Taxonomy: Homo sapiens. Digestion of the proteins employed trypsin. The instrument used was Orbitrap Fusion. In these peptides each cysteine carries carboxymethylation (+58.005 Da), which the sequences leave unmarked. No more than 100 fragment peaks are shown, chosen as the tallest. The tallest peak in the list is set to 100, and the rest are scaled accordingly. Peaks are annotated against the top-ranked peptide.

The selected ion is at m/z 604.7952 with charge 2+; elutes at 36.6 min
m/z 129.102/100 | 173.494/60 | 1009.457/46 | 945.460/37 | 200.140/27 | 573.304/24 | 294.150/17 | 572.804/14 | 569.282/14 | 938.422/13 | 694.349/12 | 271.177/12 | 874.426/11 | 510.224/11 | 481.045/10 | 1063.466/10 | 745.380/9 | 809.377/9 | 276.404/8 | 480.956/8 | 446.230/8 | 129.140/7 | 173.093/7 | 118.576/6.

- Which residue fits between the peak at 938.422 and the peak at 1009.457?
  That is a gap of 71.035, so it matches alanine (A) (residue mass 71.037).

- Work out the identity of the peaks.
  294.150 = y2 | 510.224 = y4 | 694.349 = y6 | 809.377 = y7 | 938.422 = y8 | 1009.457 = y9 | 569.282 = y10++ | 200.140 = b2 | 271.177 = b3 | 129.102 = y1-H2O | 446.230 = y4-CH4SO | 745.380 = y7-CH4SO | 874.426 = y8-CH4SO | 945.460 = y9-CH4SO | 572.804 = precursor-CH4SO++

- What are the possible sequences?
  AKAEDALSEM(ox)K
How sure: 0.99
Alternatives: none found

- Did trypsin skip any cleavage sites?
  1, on the C-terminal side of K2.

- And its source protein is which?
  Ankycorbin (RAI14, Q9P0K7), residues 693 to 703.

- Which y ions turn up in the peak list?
  y2, y4, y6, y7, y8, y9 and y10.

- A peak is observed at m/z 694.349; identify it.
  Peak at m/z 694.349, assigned y6: the last 6 residues (ALSEMK), charge 1+.